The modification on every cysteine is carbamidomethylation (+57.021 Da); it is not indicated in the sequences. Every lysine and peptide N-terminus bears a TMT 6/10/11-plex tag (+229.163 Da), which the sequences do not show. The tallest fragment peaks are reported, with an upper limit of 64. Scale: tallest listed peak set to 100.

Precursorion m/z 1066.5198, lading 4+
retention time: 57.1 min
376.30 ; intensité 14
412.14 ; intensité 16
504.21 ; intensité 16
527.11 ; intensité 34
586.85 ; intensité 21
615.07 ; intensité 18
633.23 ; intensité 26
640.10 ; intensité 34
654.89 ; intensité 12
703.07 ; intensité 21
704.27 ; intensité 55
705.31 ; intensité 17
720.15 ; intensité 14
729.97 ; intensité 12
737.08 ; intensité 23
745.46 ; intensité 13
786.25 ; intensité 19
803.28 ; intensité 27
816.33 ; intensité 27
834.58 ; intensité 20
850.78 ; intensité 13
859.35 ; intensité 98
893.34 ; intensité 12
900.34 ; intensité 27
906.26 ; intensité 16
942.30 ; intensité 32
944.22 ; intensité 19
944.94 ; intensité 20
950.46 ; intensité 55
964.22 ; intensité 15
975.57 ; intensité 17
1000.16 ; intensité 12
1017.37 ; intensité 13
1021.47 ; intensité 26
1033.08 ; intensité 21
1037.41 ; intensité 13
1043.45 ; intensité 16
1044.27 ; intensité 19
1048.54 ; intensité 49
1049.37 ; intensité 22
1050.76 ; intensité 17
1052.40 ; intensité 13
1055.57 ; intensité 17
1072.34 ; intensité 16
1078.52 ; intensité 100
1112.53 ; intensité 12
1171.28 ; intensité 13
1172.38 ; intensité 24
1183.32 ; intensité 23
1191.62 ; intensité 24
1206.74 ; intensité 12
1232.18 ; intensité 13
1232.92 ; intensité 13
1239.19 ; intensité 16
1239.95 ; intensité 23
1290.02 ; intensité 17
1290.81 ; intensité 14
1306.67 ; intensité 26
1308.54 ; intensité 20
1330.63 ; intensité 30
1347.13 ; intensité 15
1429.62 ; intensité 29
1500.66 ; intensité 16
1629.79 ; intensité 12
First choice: DLGM[+15.9949]MIHEQGDVIDSIEANVENAEVHVQQANQQLSR (uncertain); or DLGMM[+15.9949]IHEQGDVIDSIEANVENAEVHVQQANQQLSR (uncertain)
Protein match: Syntaxin-7 (STX7, O15400)
Residues: 191-226
Taxon: Homo sapiens
Peak assignments (first sequence):
376.30 ; intensité 14 "n/a"
412.14 ; intensité 16 "n/a"
504.21 ; intensité 16 "n/a"
527.11 ; intensité 34 "n/a"
586.85 ; intensité 21 "n/a"
615.07 ; intensité 18 "n/a"
633.23 ; intensité 26 "n/a"
640.10 ; intensité 34 "n/a"
654.89 ; intensité 12 "y11^2"
703.07 ; intensité 21 "n/a"
704.27 ; intensité 55 "y12^2"
705.31 ; intensité 17 "n/a"
720.15 ; intensité 14 "n/a"
729.97 ; intensité 12 "n/a"
737.08 ; intensité 23 "b11^2"
745.46 ; intensité 13 "y6"
786.25 ; intensité 19 "n/a"
803.28 ; intensité 27 "n/a"
816.33 ; intensité 27 "y7"
834.58 ; intensité 20 "n/a"
850.78 ; intensité 13 "n/a"
859.35 ; intensité 98 "n/a"
893.34 ; intensité 12 "n/a"
900.34 ; intensité 27 "b14^2"
906.26 ; intensité 16 "n/a"
942.30 ; intensité 32 "n/a"
944.22 ; intensité 19 "b15^2 or y8"
944.94 ; intensité 20 "n/a"
950.46 ; intensité 55 "n/a"
964.22 ; intensité 15 "n/a"
975.57 ; intensité 17 "y17^2"
1000.16 ; intensité 12 "n/a"
1017.37 ; intensité 13 "n/a"
1021.47 ; intensité 26 "n/a"
1033.08 ; intensité 21 "n/a"
1037.41 ; intensité 13 "n/a"
1043.45 ; intensité 16 "b7"
1044.27 ; intensité 19 "n/a"
1048.54 ; intensité 49 "n/a"
1049.37 ; intensité 22 "n/a"
1050.76 ; intensité 17 "n/a"
1052.40 ; intensité 13 "n/a"
1055.57 ; intensité 17 "y9-NH3"
1072.34 ; intensité 16 "y9"
1078.52 ; intensité 100 "n/a"
1112.53 ; intensité 12 "n/a"
1171.28 ; intensité 13 "n/a"
1172.38 ; intensité 24 "b8"
1183.32 ; intensité 23 "n/a"
1191.62 ; intensité 24 "n/a"
1206.74 ; intensité 12 "n/a"
1232.18 ; intensité 13 "n/a"
1232.92 ; intensité 13 "y22^2"
1239.19 ; intensité 16 "n/a"
1239.95 ; intensité 23 "n/a"
1290.02 ; intensité 17 "y23^2"
1290.81 ; intensité 14 "n/a"
1306.67 ; intensité 26 "n/a"
1308.54 ; intensité 20 "y11"
1330.63 ; intensité 30 "n/a"
1347.13 ; intensité 15 "y24^2"
1429.62 ; intensité 29 "n/a"
1500.66 ; intensité 16 "n/a"
1629.79 ; intensité 12 "n/a"

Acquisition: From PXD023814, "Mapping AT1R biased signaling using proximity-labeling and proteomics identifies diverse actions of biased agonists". Sample: Homo sapiens. The peptides come from proteins digested with trypsin. Fragmentation by CID. Fragment tolerance: 0.5 m/z.